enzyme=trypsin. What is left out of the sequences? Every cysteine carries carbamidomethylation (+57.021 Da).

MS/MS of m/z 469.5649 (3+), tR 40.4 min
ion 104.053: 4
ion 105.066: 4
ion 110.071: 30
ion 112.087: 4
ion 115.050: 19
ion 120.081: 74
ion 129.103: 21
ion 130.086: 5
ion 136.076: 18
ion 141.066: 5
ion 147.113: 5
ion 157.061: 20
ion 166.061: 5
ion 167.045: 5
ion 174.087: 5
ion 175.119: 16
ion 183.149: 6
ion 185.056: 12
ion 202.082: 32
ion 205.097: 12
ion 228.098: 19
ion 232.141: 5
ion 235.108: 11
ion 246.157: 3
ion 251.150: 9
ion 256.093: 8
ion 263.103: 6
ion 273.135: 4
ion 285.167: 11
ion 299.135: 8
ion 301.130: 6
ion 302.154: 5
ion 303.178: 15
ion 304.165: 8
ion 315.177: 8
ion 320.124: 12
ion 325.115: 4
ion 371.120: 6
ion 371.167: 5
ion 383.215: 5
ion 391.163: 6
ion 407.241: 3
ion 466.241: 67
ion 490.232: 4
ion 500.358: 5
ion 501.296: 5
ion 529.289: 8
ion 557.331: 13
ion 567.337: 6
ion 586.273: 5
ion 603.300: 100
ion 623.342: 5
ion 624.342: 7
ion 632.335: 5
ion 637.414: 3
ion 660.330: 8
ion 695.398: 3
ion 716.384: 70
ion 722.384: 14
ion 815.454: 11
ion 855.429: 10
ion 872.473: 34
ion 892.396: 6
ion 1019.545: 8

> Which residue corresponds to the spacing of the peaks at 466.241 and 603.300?
The gap equals 137.059 and corresponds to histidine (H), which has a residue mass of 137.059.

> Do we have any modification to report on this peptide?
No reportable modification.

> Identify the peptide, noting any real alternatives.
SNADFGVIHYAGR (99%)

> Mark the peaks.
[(110.071, "H immonium"), (112.087, "R-NH3 immonium"), (120.081, "F immonium"), (136.076, "Y immonium"), (174.087, "a2"), (175.119, "y1"), (185.056, "b2-NH3"), (202.082, "b2"), (205.097, "internal FG"), (232.141, "y2"), (235.108, "internal YA"), (251.150, "internal IH"), (256.093, "b3-NH3"), (263.103, "internal DF"), (273.135, "internal HY-CO"), (285.167, "y3-H2O"), (301.130, "internal HY"), (302.154, "y5^2"), (303.178, "y3"), (304.165, "internal FGV"), (320.124, "internal DFG"), (371.120, "b4-NH3"), (391.163, "internal ADFG"), (407.241, "internal GVIH"), (466.241, "y4"), (586.273, "y5-NH3"), (603.300, "y5"), (660.330, "y12^2"), (716.384, "y6"), (815.454, "y7"), (872.473, "y8"), (1019.545, "y9")]

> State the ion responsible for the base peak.
The signal at m/z 603.300 is annotated y5: the last 5 residues (HYAGR), charge 1+.

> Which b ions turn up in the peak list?
b2.

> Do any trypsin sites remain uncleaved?
Zero missed sites.